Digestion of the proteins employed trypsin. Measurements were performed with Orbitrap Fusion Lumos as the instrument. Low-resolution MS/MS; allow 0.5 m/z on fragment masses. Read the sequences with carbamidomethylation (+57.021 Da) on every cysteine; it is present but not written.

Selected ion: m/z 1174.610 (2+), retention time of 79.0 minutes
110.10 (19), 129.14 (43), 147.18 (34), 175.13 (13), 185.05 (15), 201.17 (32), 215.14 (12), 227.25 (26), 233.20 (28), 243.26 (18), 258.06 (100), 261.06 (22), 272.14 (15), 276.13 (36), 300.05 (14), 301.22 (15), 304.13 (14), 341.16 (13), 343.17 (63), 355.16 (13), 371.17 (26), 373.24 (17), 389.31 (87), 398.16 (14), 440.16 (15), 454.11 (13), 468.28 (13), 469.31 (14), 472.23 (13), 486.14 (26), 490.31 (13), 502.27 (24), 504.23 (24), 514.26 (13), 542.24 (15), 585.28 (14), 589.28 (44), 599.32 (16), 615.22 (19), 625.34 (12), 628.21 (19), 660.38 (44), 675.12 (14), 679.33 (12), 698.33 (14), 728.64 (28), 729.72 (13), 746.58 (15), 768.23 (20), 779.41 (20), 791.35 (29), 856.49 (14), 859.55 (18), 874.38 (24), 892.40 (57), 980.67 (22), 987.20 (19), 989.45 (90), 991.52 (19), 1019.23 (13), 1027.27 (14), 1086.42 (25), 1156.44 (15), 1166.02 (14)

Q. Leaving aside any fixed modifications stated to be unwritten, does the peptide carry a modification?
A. No, nothing to report.

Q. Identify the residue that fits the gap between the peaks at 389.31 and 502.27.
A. The peaks are 112.96 apart, matching leucine or isoleucine (L/I) with residue mass 113.08.

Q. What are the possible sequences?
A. AEGLPYKDQNQLVTMASIIEK
Certainty: 99%

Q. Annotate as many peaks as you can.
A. 129.14 y1-H2O; 147.18 y1; 201.17 b2; 258.06 b3; 276.13 y2; 343.17 a4; 371.17 b4; 389.31 y3; 440.16 a5; 468.28 b5; 502.27 y4; 589.28 y5; 660.38 y6; 791.35 y7; 859.55 y15++; 874.38 b8; 892.40 y8; 980.67 b18++ or y17-H2O++; 989.45 y17++; 991.52 y9

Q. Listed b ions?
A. b2, b3, b4, b5 and b8.

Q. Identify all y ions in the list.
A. y1, y2, y3, y4, y5, y6, y7, y8, y9, y15 and y17.

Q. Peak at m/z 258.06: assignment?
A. The m/z 258.06 peak is b3, meaning the first 3 residues (AEG), charge 1+.